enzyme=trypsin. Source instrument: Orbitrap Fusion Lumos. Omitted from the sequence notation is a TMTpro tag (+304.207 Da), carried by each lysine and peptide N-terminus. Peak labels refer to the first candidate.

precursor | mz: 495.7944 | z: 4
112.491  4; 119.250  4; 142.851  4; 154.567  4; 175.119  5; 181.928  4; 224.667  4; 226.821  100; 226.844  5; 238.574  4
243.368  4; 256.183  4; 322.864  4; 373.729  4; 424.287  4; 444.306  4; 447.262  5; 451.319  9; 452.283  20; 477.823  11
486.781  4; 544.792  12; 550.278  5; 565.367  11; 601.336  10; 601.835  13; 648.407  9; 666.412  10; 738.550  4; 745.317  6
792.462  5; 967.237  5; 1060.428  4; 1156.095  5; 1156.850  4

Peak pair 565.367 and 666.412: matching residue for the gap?
Taking the difference yields 101.045, in agreement with threonine (T), residue mass 101.048.

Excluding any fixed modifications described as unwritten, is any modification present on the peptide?
Modifications to report: none.

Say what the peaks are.
* 175.12 = y1
* 424.29 = a1
* 444.31 = y3
* 452.28 = b1
* 544.79 = y9 2+
* 565.37 = b2
* 601.34 = y10 2+
* 601.84 = y10 2+ iso1
* 648.41 = b3-H2O
* 666.41 = b3

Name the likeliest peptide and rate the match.
FITIINNTLSDIRR
ID confidence: 0.99

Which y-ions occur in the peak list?
y1, y3, y9 and y10.

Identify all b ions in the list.
b1, b2 and b3.

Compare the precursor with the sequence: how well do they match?
A theoretical m/z of 495.7945 puts the error at -0.2 ppm.